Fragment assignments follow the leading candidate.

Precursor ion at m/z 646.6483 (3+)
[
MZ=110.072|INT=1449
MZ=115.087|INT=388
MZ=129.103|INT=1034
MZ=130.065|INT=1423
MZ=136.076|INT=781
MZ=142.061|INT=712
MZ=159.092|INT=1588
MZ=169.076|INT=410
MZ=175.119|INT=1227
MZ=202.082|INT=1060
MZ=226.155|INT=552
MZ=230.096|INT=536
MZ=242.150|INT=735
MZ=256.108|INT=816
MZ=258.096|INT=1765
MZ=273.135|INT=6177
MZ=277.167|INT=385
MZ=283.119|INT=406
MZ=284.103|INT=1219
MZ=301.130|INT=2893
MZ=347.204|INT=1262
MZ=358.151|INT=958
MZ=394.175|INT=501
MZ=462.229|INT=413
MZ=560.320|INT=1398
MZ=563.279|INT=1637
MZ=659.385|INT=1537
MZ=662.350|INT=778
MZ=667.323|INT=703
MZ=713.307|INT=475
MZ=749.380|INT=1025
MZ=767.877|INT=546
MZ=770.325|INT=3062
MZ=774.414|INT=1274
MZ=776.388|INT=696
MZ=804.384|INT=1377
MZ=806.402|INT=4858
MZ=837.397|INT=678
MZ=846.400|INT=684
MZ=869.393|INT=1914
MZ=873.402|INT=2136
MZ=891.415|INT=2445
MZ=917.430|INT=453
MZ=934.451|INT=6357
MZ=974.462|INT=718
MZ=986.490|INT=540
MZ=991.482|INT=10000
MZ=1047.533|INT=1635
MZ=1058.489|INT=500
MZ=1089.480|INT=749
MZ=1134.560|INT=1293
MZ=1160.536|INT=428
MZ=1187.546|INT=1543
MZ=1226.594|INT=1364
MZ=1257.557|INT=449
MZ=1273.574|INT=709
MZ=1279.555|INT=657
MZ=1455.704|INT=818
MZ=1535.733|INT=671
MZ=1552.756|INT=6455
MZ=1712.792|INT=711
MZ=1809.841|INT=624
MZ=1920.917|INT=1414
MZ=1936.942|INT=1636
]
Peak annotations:
175.119	y1 +R
560.320	y5
659.385	y6 +V
774.414	y7 +D
934.451	y8 +C[+57.0215]
1047.533	y9 +I
1134.560	y10 +S
1455.704	y13 +PSH
1552.756	y14 +P
1712.792	y15 +C[+57.0215]
1809.841	y16 +P
226.155	b2 +KP
667.323	b6
804.384	b7 +H
891.415	b8 +S
1279.555	b11 +IC[+57.0215]D
1535.733	y14-NH3
767.877	y14-H2O(2+)
873.402	b8-H2O
986.490	b9-H2O
776.388	a7
110.072	imm(H)
Match: KPC[+57.0215]PPSHSIC[+57.0215]DVSQLGR
Confidence: 99%
Alternatives: none found
Molecular formula: C80H132N26O26S2; Precursor error: -0.9 ppm; Cleavages seen: 12 of 16; Observed mass: 1936.923 Da; Stretches of unproven order: P5-S6, S13-G16

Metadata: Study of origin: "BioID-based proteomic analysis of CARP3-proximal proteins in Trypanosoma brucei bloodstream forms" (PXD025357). Biological source: Trypanosoma brucei. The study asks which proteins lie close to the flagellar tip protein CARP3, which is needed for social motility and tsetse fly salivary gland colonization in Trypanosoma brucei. The sample: material: cells; time: bloodstream form. Proteolysis was carried out with trypsin. Instrument = Q Exactive. Charge deconvolution was applied to those fragments whose charge was readable.